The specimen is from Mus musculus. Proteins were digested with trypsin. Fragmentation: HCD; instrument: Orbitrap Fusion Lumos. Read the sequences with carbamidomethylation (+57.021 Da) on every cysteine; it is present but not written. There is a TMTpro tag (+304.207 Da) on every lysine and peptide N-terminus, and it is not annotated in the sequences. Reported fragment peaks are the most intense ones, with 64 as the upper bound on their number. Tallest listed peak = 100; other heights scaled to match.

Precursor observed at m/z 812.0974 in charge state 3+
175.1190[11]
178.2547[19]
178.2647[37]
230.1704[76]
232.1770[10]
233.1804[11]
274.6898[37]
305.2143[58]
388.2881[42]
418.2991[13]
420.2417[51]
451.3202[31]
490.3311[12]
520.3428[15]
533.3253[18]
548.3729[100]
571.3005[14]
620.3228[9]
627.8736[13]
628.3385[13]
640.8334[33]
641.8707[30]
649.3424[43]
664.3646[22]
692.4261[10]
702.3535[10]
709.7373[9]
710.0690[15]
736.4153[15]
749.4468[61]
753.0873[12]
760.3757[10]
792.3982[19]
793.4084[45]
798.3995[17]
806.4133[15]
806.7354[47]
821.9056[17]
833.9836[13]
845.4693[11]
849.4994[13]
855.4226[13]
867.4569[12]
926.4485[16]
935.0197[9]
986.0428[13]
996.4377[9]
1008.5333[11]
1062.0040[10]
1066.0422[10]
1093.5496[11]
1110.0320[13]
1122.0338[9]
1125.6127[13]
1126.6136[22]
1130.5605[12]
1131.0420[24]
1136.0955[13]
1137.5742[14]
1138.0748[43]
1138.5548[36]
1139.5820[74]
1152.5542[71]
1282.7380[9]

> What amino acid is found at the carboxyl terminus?
Cysteine, symbol C.

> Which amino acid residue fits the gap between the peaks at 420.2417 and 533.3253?
Measured gap 113.0836 versus residue mass 113.0841: a match to leucine or isoleucine (L/I).

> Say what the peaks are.
855.42  y4
1152.55  y7
420.24  b1
533.33  b2
664.36  b3
793.41  b4
1282.74  b6
641.87  b6 2+
305.21  tag ion

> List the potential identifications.
DLMEGKPEAKDEC
Confidence in the match: confident